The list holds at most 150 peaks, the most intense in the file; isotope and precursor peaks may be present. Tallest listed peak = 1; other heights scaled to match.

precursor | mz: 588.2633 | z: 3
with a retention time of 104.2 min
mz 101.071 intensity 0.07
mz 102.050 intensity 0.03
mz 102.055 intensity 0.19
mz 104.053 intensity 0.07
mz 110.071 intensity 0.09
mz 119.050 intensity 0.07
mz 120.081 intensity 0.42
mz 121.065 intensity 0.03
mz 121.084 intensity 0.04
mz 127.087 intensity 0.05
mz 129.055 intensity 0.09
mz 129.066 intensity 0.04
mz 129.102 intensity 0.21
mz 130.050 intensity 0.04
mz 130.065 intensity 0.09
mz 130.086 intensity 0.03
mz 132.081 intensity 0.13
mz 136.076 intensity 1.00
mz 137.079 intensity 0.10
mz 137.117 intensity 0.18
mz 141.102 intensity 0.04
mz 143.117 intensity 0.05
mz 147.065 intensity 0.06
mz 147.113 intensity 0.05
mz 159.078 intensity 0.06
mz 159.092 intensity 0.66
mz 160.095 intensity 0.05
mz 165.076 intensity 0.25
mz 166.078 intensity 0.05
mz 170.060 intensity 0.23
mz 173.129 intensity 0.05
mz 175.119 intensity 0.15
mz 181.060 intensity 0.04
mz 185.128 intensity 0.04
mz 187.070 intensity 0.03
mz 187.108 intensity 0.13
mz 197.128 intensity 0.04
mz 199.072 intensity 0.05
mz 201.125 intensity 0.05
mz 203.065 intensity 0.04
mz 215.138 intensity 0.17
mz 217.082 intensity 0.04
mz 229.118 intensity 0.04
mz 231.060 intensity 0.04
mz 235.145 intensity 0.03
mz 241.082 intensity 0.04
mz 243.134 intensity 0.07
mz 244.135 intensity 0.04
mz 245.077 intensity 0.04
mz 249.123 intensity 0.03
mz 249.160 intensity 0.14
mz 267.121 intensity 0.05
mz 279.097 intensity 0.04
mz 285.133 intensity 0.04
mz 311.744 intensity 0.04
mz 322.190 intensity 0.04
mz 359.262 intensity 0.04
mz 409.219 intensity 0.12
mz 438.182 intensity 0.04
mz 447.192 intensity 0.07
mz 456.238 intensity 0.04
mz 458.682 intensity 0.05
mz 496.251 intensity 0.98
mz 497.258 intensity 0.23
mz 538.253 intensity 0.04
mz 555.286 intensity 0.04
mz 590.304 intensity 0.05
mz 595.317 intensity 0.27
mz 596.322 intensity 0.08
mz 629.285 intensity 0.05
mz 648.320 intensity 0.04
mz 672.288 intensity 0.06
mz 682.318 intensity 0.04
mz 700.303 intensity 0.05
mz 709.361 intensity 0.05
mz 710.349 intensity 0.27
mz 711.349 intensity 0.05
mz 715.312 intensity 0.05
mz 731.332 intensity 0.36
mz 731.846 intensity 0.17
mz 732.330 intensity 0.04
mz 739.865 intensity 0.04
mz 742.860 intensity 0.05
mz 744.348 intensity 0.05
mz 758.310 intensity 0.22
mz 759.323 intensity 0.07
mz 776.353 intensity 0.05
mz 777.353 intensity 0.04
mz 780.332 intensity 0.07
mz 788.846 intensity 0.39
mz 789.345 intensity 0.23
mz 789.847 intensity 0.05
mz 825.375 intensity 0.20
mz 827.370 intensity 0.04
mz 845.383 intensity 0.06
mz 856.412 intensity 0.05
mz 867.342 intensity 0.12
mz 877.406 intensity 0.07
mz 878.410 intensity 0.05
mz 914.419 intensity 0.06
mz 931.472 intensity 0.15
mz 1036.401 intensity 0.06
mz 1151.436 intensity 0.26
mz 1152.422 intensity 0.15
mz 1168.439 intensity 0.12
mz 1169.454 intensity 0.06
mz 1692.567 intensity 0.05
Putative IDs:
  WN(+0.98)TRESYDDVSSFR, 0.99
Modifications: deamidation on N2
Molecular formula: C76H107N21O28
Theoretical neutral mass: 1761.7594 Da
Intensity explained: 57%
Bond coverage: 9 of 13
Protein match: Probable rRNA-processing protein EBP2 (EBNA1BP2, Q99848)
Residues: 259-272
Species: Homo sapiens
Order taken from the database: T3-Y7
Peaks accounted for: 136.08 immonium Y, 496.25 y4, 159.09 immonium W, 120.08 immonium F, 788.85 y13(2+), 731.33 y12(2+), 595.32 y5, 710.35 y6, 1151.44 b9-NH3, 497.26 y4 iso1, 789.35 y13(2+) iso1, 758.31 b6-NH3, 825.38 y7, 102.06 immonium E, 175.12 y1, 187.11 int VS, 409.22 y3, 137.08 immonium Y iso1, 596.32 y5 iso1, 780.33 y13-NH3(2+), 1036.40 b8-NH3, 199.07 int N(+0.98)T-H2O, 160.10 immonium W iso1, 711.35 y6 iso1, 789.85 y13(2+) iso2, 217.08 int N(+0.98)T, 279.10 int YD, 121.08 immonium F iso1, 203.07 int DD-CO, 231.06 int DD, 322.19 y2

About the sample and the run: Species: Homo sapiens. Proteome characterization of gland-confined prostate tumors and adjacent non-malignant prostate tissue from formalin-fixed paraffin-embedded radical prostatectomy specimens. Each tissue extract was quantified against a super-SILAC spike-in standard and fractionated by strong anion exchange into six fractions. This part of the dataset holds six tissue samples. Conditions of this sample: material: FFPE prostate tissue; extract: whole cell protein extract; method: super-SILAC spike-in, SAX fractionation, Q Exactive. The protein sample was treated with trypsin for digestion. Ions fragmented via HCD.